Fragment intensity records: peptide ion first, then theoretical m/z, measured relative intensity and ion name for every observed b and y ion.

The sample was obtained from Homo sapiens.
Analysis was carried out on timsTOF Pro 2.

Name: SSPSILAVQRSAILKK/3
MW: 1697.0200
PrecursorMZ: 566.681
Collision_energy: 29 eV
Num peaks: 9
388.292 73 y3+
521.840 53 y9++
557.359 100 y10++
585.324 41 b6+
613.901 88 y11++
670.443 53 y12++
713.959 90 y13++
755.430 74 b8+
762.485 83 y14++

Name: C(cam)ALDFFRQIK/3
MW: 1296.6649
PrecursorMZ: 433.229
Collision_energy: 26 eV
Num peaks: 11
345.159 56 b3+
419.750 57 y6++
460.186 28 b4+
477.264 73 y7++
533.806 100 y8++
544.357 23 y4+
569.324 50 y9++
607.254 35 b5+
691.425 47 y5+
838.493 11 y6+
953.520 35 y7+

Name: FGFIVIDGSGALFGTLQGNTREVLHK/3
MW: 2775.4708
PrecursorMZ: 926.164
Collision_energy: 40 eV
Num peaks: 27
284.172 14 y2+
352.166 99 b3+
441.761 51 y7++
465.250 28 b4+
564.318 50 b5+
591.323 42 y10++
647.865 48 y11++
677.402 34 b6+
726.900 40 y13++
792.429 30 b7+
800.434 47 y14++
849.451 15 b8+
856.976 26 y15++
892.494 28 y16++
921.005 49 y17++
936.483 7 b9+
964.521 33 y18++
993.032 33 y19++
993.504 51 b10+
1050.545 66 y20++
1064.541 30 b11+
1076.563 34 b21++
1107.087 37 y21++
1156.621 100 y22++
1213.164 37 y23++
1247.160 19 b24++
1599.860 17 y14+

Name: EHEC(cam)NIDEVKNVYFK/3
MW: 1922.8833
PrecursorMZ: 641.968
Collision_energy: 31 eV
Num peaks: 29
267.109 53 b2+
294.181 77 y2+
396.151 89 b3+
399.729 61 y6++
449.263 54 y7++
449.672 45 b7++
457.245 45 y3+
513.785 100 y8++
556.182 30 b4+
556.313 44 y4+
571.298 45 y9++
627.840 46 y10++
670.225 53 b5+
670.356 74 y5+
684.862 47 y11++
734.330 51 b12++
764.877 43 y12++
783.309 26 b6+
798.451 39 y6+
815.862 79 b13++
829.398 79 y13++
889.396 29 b14++
897.519 23 y7+
898.336 22 b7+
1026.562 26 y8+
1027.379 32 b8+
1126.447 19 b9+
1141.589 5 y9+
1254.673 27 y10+

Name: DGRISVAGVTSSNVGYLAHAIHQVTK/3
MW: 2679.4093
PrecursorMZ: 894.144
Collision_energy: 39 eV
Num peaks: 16
248.160 68 y2+
442.241 39 b4+
640.859 79 y11++
725.430 62 y6+
782.392 27 b16++
796.468 44 y7+
862.958 95 y16++
933.526 50 y8+
942.982 45 b19++
956.516 100 b10+
1004.564 67 y9+
1043.548 39 b11+
1117.648 32 y10+
1167.601 99 b23++
1244.623 37 b13+
1400.713 31 b15+

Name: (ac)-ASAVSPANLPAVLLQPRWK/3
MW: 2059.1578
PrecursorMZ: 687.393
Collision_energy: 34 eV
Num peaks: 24
201.087 25 b2+
272.124 64 b3+
371.193 39 b4+
458.225 46 b5+
489.293 13 y3+
520.324 32 y8++
586.346 61 y4+
604.369 35 y10++
660.911 25 y11++
714.405 15 y5+
717.933 23 y12++
753.451 27 y13++
801.978 100 y14++
827.489 68 y6+
845.494 60 y15++
864.494 17 b17++
895.028 33 y16++
930.546 23 y17++
940.573 28 y7+
957.533 35 b18++
1039.641 23 y8+
1110.678 12 y9+
1120.600 14 b12+
1207.731 64 y10+

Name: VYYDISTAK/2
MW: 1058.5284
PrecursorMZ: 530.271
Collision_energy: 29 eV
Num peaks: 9
406.230 22 y4+
519.314 85 y5+
541.229 16 b4+
634.341 55 y6+
654.313 28 b5+
797.404 100 y7+
842.393 31 b7+
913.430 18 b8+
960.467 14 y8+

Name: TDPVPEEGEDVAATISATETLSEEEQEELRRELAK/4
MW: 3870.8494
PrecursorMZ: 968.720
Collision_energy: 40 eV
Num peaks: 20
314.135 38 b3+
413.203 100 b4+
636.357 25 y10++
639.298 35 b6+
765.400 39 y12++
768.341 32 b7+
873.437 27 y14++
929.979 22 y15++
954.405 25 b9+
980.503 27 y16++
1045.024 32 y17++
1069.432 20 b10+
1095.548 35 y18++
1131.066 21 y19++
1168.500 15 b11+
1174.582 28 y20++
1231.125 19 y21++
1239.538 30 b12+
1281.648 21 y22++
1411.622 9 b14+

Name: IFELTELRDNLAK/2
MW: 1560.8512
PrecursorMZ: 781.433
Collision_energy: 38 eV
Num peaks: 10
331.234 75 y3+
390.202 6 b3+
604.334 50 b5+
733.377 37 b6+
829.489 100 y7+
958.532 57 y8+
1059.579 48 y9+
1301.706 61 y11+
1415.753 35 b12+
1448.774 34 y12+

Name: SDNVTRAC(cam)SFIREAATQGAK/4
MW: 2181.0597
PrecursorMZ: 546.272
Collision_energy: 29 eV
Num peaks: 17
372.685 81 b7++
403.230 54 y4+
504.278 33 y5+
522.793 60 y10++
575.315 56 y6+
596.328 91 y11++
639.844 100 y12++
646.352 39 y7+
704.344 54 b12++
719.859 92 y13++
744.363 30 b7+
755.378 38 y14++
775.394 78 y8+
833.428 38 y15++
890.426 87 b16++
904.394 78 b8+
954.455 72 b17++